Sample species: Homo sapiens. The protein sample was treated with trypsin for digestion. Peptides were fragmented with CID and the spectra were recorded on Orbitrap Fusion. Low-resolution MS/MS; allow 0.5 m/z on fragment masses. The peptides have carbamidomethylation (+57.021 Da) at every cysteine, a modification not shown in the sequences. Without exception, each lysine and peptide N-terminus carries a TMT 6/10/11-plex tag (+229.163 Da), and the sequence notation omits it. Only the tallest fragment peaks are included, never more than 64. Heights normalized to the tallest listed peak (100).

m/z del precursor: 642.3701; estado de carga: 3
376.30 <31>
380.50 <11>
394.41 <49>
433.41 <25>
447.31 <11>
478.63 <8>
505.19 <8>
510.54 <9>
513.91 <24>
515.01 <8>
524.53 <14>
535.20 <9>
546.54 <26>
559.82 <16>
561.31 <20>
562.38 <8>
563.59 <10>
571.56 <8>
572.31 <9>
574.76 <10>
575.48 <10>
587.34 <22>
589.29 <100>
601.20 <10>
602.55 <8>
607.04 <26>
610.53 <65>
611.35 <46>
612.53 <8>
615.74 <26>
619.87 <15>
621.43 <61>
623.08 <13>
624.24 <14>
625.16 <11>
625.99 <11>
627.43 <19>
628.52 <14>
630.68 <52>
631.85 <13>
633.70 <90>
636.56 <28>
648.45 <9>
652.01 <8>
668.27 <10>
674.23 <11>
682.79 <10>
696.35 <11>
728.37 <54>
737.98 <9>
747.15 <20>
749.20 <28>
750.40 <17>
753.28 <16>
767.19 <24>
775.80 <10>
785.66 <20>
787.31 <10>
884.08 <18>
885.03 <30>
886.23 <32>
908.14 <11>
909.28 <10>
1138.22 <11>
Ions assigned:
589.29 → b6^2+
394.41 → b3^2+
376.30 → y1
636.56 → parent-H2O^3+
749.20 → y5
433.41 → y2
587.34 → b1
747.15 → b9^2+
561.31 → y3
750.40 → y5 isotope
524.53 → b5^2+
682.79 → b8^2+
787.31 → b3
648.45 → y4
562.38 → y3 isotope
Match: KAEPYETSQGK
Conf.: very strong
Chemical formula: C77[13C]12H144N17[15N]3O26; Precursor error: +0.5 ppm; Matched intensity: 29%; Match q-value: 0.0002; Protein match: Serine/threonine-protein kinase tousled-like 2 (TLK2, Q86UE8); Organism: Homo sapiens; Observed mass: 1924.088 Da; Stretches of unproven order: A2-E3, P4-Y5